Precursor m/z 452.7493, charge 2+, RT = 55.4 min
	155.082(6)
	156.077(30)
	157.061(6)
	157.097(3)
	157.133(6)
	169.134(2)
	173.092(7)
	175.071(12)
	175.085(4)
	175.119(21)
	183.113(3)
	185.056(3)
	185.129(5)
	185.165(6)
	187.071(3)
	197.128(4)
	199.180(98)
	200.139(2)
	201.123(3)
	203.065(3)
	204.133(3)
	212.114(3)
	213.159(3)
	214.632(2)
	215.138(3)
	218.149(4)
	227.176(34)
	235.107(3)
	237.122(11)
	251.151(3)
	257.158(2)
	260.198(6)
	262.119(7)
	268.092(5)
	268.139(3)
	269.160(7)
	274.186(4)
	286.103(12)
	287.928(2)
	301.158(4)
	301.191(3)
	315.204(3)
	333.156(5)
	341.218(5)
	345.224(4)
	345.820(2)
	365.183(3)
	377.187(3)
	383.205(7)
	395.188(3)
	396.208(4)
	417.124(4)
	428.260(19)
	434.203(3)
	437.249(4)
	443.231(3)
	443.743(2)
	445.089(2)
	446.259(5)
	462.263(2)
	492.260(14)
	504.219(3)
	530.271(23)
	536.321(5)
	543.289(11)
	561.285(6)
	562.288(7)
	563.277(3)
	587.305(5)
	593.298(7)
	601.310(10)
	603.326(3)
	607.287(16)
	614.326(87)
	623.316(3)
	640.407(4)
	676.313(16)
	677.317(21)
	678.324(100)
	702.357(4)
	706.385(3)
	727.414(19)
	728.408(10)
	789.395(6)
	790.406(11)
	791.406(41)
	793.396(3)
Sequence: ILADM(ox)AVR (very strong)
Elemental formula: C38H69N11O12S | Theoretical neutral mass: 903.4848 Da | Precursor error: -0.8 ppm | Share of listed intensity explained: 54% | Cleavages seen: 7 of 7 | Protein match: Large ribosomal subunit protein bL20 (rplT, O67086) | Location: 92-99
Annotated peaks:
y1: 175.119
a2: 199.180
b2: 227.176
y2-17: 257.158
y2: 274.186
y3: 345.224
y7(2+): 396.208
y4-64: 428.260
precursor-18(2+): 443.743
y4: 492.260
y5-64: 543.289
y5: 607.287
y6-64: 614.326
y6: 678.324
y7-64: 727.414
y7: 791.406

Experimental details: Organism of origin: Aquifex aeolicus. The sample: strain: VF5; material: cells; medium: SME mineral medium with thiosulfate under H2/CO2; time: late exponential phase; extract: total protein extract (5% SDS), S-Trap digestion. Enzyme: trypsin. For these measurements the instrument was Q Exactive and fragmentation was done by HCD.